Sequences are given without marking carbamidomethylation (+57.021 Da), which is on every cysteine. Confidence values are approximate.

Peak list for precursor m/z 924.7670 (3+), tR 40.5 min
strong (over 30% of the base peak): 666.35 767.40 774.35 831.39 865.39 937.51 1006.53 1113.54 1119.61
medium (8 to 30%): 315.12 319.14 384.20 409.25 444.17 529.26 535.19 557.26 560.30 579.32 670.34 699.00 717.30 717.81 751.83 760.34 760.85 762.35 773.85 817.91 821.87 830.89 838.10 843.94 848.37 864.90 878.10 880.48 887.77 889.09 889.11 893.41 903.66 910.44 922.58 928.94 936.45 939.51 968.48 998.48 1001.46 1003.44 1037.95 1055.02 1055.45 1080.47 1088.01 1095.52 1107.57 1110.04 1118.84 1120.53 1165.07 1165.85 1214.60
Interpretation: no peptide assigned
Measured neutral mass: 2771.279 Da

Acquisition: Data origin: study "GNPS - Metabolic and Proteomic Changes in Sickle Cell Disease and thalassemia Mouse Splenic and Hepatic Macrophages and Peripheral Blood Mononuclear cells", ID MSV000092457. The origin of the sample is Mus musculus. The proteins were cleaved with trypsin. Measurements were performed with timsTOF Pro 2 as the instrument.